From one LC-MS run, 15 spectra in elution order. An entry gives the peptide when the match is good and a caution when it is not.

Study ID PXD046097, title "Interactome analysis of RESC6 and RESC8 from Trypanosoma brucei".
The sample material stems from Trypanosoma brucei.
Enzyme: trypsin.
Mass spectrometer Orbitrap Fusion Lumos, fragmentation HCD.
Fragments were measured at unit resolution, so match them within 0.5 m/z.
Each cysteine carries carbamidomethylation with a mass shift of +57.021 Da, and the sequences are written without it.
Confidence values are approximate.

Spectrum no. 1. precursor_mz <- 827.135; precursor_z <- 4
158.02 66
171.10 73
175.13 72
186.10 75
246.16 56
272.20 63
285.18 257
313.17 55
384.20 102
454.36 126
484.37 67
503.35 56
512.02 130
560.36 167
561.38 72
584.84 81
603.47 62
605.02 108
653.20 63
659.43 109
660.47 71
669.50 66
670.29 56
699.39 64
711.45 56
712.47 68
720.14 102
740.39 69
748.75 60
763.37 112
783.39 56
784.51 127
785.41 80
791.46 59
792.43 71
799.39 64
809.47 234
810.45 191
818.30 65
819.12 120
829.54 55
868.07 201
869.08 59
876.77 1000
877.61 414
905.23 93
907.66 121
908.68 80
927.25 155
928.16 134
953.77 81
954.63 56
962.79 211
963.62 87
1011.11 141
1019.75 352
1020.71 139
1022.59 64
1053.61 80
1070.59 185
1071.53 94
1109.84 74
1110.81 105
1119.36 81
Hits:
1) VGQVGNGGDGDNPTNATPSETEADDAHGLTRPR | 0.99
Peak annotations: y1+ = 175.13 | y2+ = 272.20 | y6+ = 699.39 | y8+ = 907.66 | y8++ = 454.36 | y9+ = 1022.59 | y9++ = 512.02 | y11++ = 605.02 | y13++ = 720.14 | y16++ = 876.77 | y17++ = 927.25 | y18++ = 962.79 | y19++ = 1019.75 | b3+ = 285.18 | b4+ = 384.20 | b9+ = 784.51 | b12+ = 1070.59 | y18-H2O++ = 953.77 | b12-NH3+ = 1053.61 | b9+ isotope = 785.41 | y8+ isotope = 908.68 | b12+ isotope = 1071.53

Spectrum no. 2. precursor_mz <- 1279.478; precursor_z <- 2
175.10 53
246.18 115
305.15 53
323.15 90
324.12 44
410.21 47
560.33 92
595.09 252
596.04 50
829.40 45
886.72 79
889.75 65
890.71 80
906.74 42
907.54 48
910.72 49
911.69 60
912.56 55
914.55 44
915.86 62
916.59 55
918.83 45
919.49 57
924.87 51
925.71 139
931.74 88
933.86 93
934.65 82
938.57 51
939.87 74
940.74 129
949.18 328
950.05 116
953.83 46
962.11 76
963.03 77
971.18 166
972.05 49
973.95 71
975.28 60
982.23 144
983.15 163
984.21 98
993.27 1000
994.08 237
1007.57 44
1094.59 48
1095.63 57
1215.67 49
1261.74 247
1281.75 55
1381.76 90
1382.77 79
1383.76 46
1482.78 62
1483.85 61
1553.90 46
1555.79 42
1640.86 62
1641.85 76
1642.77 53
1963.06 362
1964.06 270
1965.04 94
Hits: unidentified

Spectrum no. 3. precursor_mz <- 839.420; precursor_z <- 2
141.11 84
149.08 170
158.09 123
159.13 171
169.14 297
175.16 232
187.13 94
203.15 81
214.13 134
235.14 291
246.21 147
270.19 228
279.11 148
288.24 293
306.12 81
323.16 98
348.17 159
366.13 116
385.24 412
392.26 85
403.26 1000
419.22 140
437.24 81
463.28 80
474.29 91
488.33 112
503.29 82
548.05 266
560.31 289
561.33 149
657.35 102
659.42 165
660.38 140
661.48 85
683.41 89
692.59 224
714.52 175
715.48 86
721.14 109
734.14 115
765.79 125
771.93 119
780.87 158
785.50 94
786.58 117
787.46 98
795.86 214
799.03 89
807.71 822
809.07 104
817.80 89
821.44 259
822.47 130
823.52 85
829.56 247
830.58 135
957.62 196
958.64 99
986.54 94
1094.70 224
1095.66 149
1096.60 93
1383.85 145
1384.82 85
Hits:
1) FM[Oxidation]SSDHKDLIAELR | 0.99
Peak annotations: y1+ = 175.16 | y2+ = 288.24 | y4+ = 488.33 | y6+ = 714.52 | y7+ = 829.56 | y8+ = 957.62 | y9+ = 1094.70 | y9++ = 548.05 | y12+ = 1383.85 | y12++ = 692.59 | y2-H2O+ = 270.19 | a7+ = 821.44 | y6+ isotope = 715.48 | y8+ isotope = 958.64 | y9+ isotope = 1095.66 | y12+ isotope = 1384.82

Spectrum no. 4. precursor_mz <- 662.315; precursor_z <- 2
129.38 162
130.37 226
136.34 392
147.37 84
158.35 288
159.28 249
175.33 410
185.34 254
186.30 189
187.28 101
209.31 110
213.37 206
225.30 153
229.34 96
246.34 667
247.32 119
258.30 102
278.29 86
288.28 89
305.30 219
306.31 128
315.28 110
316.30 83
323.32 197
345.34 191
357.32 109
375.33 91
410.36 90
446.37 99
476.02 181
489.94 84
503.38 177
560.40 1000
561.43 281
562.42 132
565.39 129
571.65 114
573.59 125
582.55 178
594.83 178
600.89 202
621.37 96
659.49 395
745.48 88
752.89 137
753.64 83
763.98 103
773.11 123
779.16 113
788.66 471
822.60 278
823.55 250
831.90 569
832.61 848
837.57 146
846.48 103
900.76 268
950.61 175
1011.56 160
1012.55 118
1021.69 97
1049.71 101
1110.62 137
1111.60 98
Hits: unidentified

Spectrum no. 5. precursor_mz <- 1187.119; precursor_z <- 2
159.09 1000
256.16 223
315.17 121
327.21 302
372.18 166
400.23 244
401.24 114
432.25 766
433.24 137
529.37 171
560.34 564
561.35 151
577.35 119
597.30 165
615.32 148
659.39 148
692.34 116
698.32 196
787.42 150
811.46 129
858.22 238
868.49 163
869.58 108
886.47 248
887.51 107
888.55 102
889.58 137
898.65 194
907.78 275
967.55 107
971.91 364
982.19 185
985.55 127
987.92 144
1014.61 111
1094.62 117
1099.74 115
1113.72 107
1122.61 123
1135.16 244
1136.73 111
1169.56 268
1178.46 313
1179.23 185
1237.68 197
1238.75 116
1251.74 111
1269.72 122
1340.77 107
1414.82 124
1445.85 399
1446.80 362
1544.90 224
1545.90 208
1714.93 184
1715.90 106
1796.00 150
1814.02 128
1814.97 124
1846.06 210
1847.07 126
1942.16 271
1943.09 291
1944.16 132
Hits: unassigned

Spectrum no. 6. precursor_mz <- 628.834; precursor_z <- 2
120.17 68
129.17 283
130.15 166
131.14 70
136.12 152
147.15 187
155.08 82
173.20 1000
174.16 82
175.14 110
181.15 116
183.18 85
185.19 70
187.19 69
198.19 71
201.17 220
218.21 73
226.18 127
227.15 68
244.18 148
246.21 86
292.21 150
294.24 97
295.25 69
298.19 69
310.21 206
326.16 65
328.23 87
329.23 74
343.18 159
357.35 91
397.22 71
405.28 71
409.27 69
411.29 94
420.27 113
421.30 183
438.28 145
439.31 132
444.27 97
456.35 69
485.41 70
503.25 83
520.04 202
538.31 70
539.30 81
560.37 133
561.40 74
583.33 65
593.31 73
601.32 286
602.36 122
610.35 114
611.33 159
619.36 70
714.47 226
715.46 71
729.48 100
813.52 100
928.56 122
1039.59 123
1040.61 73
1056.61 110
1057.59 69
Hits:
1) TVQDVLYQYK | 0.99
Peak annotations: y1+ = 147.15 | y2+ = 310.21 | y3+ = 438.28 | y4+ = 601.32 | y5+ = 714.47 | y6+ = 813.52 | y7+ = 928.56 | y8+ = 1056.61 | b2+ = 201.17 | b3+ = 329.23 | b4+ = 444.27 | y1-H2O+ = 129.17 | y2-H2O+ = 292.21 | y3-H2O+ = 420.27 | y3-NH3+ = 421.30 | y4-H2O+ = 583.33 | y8-NH3+ = 1039.59 | b2-H2O+ = 183.18 | a2+ = 173.20 | Y immonium = 136.12 | y4+ isotope = 602.36 | y5+ isotope = 715.46 | y8-NH3+ isotope = 1040.61 | y8+ isotope = 1057.59

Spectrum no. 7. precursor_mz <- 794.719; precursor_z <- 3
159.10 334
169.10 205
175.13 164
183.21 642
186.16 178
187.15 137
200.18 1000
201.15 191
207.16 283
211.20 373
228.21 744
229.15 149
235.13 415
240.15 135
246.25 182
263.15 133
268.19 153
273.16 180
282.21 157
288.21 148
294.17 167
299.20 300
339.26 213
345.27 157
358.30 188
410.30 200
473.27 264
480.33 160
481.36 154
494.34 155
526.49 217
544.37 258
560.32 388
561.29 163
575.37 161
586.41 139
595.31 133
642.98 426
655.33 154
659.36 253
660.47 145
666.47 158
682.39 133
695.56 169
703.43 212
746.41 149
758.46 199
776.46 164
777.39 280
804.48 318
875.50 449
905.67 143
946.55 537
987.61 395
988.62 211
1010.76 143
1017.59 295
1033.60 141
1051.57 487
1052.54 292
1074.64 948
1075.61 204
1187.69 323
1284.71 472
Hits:
1) NIAPIM[Oxidation]DICSTVPHASDHLM[Oxidation]K | 0.90
Peak annotations: y2+ = 294.17 | y4+ = 544.37 | y5+ = 659.36 | y6+ = 746.41 | y9+ = 1051.57 | y9++ = 526.49 | y18+++ = 695.56 | b2+ = 228.21 | b3+ = 299.20 | b12++ = 666.47 | b2-NH3+ = 211.20 | b3-NH3+ = 282.21 | a2+ = 200.18 | y18-H2O++ or y9-H2O+ = 1033.60 | y9+ isotope = 1052.54

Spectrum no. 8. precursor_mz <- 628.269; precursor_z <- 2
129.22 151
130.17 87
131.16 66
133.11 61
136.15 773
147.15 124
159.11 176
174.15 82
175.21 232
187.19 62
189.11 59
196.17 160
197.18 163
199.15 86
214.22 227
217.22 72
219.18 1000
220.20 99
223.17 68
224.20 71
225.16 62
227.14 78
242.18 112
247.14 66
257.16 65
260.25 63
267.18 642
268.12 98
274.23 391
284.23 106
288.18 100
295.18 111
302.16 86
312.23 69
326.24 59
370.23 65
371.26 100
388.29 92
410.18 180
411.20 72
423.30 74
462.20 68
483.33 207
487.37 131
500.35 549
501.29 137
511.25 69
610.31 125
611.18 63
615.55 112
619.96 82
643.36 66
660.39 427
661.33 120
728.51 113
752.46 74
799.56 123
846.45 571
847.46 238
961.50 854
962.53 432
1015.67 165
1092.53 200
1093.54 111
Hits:
1) YMDWCPEVR | 0.99
Peak annotations: y1+ = 175.21 | y2+ = 274.23 | y4+ = 500.35 | y5+ = 660.39 | y6+ = 846.45 | y7+ = 961.50 | y8+ = 1092.53 | b2+ = 295.18 | b3+ = 410.18 | y2-NH3+ = 257.16 | y4-NH3+ = 483.33 | y5-NH3+ = 643.36 | a2+ = 267.18 | W immonium = 159.11 | y4+ isotope = 501.29 | y5+ isotope = 661.33 | y6+ isotope = 847.46 | y7+ isotope = 962.53 | y8+ isotope = 1093.54

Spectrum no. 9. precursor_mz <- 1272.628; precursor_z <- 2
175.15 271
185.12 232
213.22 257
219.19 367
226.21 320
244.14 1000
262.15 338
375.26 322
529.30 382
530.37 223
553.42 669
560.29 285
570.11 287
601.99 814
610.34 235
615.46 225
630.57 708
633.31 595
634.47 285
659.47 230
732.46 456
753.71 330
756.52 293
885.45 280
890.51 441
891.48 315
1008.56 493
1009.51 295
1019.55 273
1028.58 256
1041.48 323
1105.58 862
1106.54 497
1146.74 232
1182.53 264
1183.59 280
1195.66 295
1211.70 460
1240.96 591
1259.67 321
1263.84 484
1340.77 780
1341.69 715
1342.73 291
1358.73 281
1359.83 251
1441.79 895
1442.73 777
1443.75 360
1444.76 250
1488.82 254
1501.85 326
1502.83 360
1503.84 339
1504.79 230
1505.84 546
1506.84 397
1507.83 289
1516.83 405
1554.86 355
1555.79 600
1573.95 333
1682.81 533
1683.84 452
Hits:
1) AVFEERPATVEESAGPLEQEMPK | 0.90
Peak annotations: y2+ = 244.14 | y3+ = 375.26 | y9+ = 1028.58 | b6+ = 732.46 | b12+ = 1358.73 | b14+ = 1516.83 | b15+ = 1573.95 | y2-H2O+ = 226.21 | b11-H2O+ = 1211.70 | b15-H2O+ = 1555.79 | a14+ = 1488.82 | b11++ or y5-NH3+ = 615.46 | precursor-H2O++ = 1263.84 | b12+ isotope = 1359.83

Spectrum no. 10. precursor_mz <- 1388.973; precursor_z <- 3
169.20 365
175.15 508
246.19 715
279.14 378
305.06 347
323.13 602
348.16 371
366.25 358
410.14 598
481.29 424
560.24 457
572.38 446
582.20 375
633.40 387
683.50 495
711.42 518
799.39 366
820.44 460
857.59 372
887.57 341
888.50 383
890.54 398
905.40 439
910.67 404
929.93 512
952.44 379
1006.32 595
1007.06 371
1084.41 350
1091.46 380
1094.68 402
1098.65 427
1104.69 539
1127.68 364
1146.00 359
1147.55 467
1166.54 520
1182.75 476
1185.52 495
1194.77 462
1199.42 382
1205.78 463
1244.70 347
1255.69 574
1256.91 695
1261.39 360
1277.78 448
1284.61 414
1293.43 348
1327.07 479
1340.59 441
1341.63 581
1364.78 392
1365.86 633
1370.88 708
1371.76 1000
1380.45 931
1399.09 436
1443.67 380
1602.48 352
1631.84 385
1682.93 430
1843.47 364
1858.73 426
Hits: no peptide assigned

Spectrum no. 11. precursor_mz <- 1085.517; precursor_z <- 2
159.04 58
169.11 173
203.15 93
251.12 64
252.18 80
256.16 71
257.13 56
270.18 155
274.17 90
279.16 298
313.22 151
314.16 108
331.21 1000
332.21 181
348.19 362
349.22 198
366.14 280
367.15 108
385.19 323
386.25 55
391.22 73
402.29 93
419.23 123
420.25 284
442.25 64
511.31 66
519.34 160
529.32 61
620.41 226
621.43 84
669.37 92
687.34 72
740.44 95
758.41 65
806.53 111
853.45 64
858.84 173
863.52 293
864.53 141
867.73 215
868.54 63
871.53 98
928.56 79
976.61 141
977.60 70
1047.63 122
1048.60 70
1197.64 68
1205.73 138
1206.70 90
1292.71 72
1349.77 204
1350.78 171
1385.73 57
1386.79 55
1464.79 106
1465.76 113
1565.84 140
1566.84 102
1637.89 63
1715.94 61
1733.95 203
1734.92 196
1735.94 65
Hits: no reliable match

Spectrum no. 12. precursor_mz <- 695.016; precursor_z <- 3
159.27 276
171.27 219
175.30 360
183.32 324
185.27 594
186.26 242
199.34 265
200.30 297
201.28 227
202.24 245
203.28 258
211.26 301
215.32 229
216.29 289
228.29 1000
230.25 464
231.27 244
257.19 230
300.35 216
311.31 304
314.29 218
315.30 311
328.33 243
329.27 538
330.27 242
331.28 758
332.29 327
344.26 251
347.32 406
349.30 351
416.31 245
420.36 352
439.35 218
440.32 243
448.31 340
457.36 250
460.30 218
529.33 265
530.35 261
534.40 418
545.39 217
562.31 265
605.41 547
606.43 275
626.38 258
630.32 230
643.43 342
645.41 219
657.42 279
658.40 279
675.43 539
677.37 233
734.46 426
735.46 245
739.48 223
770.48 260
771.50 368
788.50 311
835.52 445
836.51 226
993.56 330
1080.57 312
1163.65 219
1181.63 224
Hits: no peptide assigned

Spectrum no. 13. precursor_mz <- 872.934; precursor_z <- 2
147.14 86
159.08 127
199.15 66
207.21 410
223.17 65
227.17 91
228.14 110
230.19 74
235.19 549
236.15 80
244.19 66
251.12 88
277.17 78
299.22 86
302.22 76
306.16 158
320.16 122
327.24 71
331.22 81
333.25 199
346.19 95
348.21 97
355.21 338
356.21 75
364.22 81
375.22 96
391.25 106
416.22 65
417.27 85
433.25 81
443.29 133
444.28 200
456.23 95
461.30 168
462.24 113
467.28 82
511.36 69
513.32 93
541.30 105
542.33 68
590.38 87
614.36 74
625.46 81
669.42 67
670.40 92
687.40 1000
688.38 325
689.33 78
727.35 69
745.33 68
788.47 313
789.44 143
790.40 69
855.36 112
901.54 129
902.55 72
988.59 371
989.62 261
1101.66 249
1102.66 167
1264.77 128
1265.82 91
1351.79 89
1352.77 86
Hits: no peptide assigned

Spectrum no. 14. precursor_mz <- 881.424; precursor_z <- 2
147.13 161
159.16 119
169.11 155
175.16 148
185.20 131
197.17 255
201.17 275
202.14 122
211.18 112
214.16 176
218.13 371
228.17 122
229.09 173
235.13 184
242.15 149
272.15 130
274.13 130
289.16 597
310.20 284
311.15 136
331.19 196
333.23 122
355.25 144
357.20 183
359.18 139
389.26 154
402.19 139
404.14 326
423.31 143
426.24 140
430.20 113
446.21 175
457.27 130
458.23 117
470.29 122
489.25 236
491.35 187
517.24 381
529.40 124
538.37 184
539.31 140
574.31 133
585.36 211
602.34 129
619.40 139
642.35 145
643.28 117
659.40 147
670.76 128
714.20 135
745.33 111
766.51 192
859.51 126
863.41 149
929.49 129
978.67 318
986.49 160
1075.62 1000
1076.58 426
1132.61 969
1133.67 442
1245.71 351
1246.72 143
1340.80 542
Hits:
1) DICGALGPPDFQCLAK | 0.99
Peak annotations: y1+ = 147.13 | y2+ = 218.13 | y3+ = 331.19 | y4+ = 491.35 | y5+ = 619.40 | y6+ = 766.51 | y8+ = 978.67 | y9+ = 1075.62 | y9++ = 538.37 | y10+ = 1132.61 | y11+ = 1245.71 | b2+ = 229.09 | b3+ = 389.26 | b4+ = 446.21 | b5+ = 517.24 | b2-H2O+ = 211.18 | a5+ = 489.25 | a7+ = 659.40 | a2+ or y2-NH3+ = 201.17 | a6+ or y5-NH3+ = 602.34 | b9-H2O+ or y7-H2O+ = 863.41 | y9+ isotope = 1076.58 | y10+ isotope = 1133.67 | y11+ isotope = 1246.72

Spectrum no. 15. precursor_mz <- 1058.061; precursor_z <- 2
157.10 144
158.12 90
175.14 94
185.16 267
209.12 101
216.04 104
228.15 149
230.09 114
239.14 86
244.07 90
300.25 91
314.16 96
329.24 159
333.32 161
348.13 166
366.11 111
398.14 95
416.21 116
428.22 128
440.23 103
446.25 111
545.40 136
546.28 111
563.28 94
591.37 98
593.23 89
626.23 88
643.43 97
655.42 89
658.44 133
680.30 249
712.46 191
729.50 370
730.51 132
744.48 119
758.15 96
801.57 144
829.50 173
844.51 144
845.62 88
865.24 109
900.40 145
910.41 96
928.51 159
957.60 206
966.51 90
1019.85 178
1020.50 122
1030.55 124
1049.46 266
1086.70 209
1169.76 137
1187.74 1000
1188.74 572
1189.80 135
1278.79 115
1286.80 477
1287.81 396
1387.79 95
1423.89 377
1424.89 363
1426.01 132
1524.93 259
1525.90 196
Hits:
1) AIENYTHVTELDALVLSAR | 0.99
Peak annotations: y1+ = 175.14 | y3+ = 333.32 | y4+ = 446.25 | y5+ = 545.40 | y6+ = 658.44 | y7+ = 729.50 | y9+ = 957.60 | y10+ = 1086.70 | y11+ = 1187.74 | y12+ = 1286.80 | y13+ = 1423.89 | y14+ = 1524.93 | b2+ = 185.16 | b3+ = 314.16 | b4+ = 428.22 | b5+ = 591.37 | b7+ = 829.50 | b8+ = 928.51 | y2-H2O+ = 228.15 | y11-H2O+ = 1169.76 | a5+ = 563.28 | y1-H2O+ or a2+ = 157.10 | y13++ or y7-NH3+ = 712.46 | y8+ or y15++ = 844.51 | y7+ isotope = 730.51 | y11+ isotope = 1188.74 | y12+ isotope = 1287.81 | y13+ isotope = 1424.89 | y14+ isotope = 1525.90